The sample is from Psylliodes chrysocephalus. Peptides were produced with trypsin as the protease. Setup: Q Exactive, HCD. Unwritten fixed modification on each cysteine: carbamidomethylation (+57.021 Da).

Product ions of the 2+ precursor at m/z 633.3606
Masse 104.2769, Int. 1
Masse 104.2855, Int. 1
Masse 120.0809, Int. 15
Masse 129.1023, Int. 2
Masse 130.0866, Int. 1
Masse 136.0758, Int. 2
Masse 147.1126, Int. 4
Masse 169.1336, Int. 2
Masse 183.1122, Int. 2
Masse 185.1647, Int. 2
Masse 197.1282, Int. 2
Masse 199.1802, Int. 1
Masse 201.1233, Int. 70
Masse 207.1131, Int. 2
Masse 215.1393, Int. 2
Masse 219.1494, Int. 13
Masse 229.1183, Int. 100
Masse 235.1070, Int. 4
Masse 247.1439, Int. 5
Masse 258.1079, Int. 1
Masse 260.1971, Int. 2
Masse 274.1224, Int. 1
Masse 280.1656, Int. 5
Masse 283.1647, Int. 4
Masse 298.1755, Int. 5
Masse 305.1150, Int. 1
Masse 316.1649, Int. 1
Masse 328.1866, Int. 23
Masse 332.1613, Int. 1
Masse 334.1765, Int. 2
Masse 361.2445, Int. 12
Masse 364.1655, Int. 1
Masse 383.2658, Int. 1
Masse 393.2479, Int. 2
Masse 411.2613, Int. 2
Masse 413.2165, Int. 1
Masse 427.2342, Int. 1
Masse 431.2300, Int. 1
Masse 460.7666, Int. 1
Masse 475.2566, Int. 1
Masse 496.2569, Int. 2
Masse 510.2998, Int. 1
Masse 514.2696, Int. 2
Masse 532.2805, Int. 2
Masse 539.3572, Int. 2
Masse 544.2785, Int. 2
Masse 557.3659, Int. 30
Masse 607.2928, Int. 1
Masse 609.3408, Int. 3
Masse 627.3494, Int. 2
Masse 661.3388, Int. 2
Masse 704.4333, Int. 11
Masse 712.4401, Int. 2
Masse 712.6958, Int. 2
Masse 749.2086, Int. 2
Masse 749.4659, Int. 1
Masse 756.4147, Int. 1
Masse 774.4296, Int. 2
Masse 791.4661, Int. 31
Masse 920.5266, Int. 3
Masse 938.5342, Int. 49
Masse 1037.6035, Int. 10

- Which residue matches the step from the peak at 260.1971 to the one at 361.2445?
  Observed 101.0474, residue mass 101.0477, matched to threonine (T).

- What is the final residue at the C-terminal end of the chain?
  Lysine (K).

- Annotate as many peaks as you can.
  147.1126 y1+ +K, 260.1971 y2+ +I, 361.2445 y3+ +T, 557.3659 y5+ +PV, 704.4333 y6+ +F, 791.4661 y7+ +S, 938.5342 y8+ +F, 1037.6035 y9+ +V, 229.1183 b2+ +DL, 328.1866 b3+ +V, 475.2566 b4+ +F, 129.1023 y1-H2O+, 130.0866 y1-NH3+, 539.3572 y5-H2O+, 920.5266 y8-H2O+, 460.7666 y8-H2O++, 510.2998 y9-H2O++, 544.2785 b5-H2O+, 201.1233 a2+, 169.1336 int(PV-CO), 197.1282 int(PV), 207.1131 int(FS-CO), 215.1393 int(TI), 219.1494 int(VF-CO), 235.1070 int(FS), 247.1439 int(VF), 280.1656 int(PVT-H2O), 298.1755 int(PVT), 316.1649 int(VFS-H2O), 332.1613 int(SFP), 334.1765 int(VFS), 411.2613 int(PVTI), 431.2300 int(SFPV), 120.0809 imm. F

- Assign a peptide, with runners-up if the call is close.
  1. DLVFSFPVTIK: firm, 99%

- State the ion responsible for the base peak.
  For m/z 229.1183, the assignment is b2+: the first 2 residues (DL), charge 1+.